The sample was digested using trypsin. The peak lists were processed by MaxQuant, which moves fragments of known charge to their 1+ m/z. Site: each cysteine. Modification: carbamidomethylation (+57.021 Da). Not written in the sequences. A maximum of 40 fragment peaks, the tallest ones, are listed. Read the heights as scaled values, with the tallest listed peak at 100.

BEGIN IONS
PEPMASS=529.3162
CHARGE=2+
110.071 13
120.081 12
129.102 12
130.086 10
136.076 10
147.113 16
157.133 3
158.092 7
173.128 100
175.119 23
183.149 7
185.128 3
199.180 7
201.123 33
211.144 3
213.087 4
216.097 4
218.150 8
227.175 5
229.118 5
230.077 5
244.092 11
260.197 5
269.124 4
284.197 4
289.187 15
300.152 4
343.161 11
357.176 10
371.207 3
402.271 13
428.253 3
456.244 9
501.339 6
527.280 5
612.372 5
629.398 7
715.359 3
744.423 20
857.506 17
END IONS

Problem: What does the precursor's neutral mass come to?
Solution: The value is 1056.618 Da, the product of (m/z − 1.00728) and 2.

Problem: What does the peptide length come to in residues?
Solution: 10 amino acid residues.

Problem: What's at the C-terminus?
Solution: K (lysine).

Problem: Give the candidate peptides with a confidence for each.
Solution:
* SLLDQVLAAK, 99%

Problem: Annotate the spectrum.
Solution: 129.102 (y1-H2O) | 130.086 (y1-NH3) | 147.113 (y1) | 157.133 (int. LA-CO) | 173.128 (a2) | 185.128 (int. LA) | 199.180 (int. LL-CO) | 201.123 (b2) | 216.097 (int. DQ-CO) | 218.150 (y2) | 227.175 (int. LL) | 229.118 (int. LD) | 244.092 (int. DQ) | 284.197 (int. VLA) | 289.187 (y3) | 343.161 (int. DQV) | 357.176 (int. LDQ) | 402.271 (y4) | 456.244 (int. LDQV) | 501.339 (y5) | 612.372 (y6-NH3) | 629.398 (y6) | 744.423 (y7) | 857.506 (y8)